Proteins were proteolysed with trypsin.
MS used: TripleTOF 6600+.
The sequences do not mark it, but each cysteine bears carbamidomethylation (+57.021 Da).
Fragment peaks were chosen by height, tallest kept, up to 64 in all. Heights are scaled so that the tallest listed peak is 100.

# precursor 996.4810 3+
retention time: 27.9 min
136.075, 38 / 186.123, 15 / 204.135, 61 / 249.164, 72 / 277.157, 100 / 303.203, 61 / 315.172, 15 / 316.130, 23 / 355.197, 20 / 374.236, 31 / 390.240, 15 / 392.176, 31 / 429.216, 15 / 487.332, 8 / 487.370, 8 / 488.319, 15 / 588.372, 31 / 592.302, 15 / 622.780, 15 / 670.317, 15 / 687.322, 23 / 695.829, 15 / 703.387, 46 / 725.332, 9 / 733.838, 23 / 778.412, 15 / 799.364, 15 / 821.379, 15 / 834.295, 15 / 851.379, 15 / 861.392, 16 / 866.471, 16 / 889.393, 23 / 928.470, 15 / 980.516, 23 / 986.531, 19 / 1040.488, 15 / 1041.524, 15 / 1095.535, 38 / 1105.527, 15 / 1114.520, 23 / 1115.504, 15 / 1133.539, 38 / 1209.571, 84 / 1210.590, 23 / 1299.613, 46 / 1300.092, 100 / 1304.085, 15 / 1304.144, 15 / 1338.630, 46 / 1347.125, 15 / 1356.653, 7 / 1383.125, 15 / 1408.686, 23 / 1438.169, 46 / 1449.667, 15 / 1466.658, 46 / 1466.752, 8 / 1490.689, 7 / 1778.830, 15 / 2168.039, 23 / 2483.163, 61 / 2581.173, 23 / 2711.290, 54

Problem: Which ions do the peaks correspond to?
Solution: y2 +GK (204.135); y3 +V (303.203); y4 +A (374.236); y5 +L (487.332); y6 +T (588.372); y7 +D (703.387); y8 +Y (866.471); y9 +N (980.516); y10 +D (1095.535); y11 +N (1209.571); y12 +E (1338.630); y13 +Q (1466.658); y13²⁺ (733.838); y19 (2168.039); y22 +SNN (2483.163); y23²⁺ +D (1299.613); y24 +I (2711.290); b2 +IY (277.157); b3 +I (390.240); b5 +DS (592.302); b12 (1408.686); b15 +LQE (1778.830); y2-H2O (186.123); y13-NH3 (1449.667); y13-NH3²⁺ (725.332); y23-NH3 (2581.173); y24-H2O²⁺ (1347.125); b8-H2O (889.393); b10-H2O (1115.504); b12-H2O²⁺ (695.829); a2 (249.164); internal PEK (355.197); Y immonium (136.075)

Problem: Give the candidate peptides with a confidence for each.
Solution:
1. IYIDSNNSPEKFLQENDNYDTLAVGK (0.99)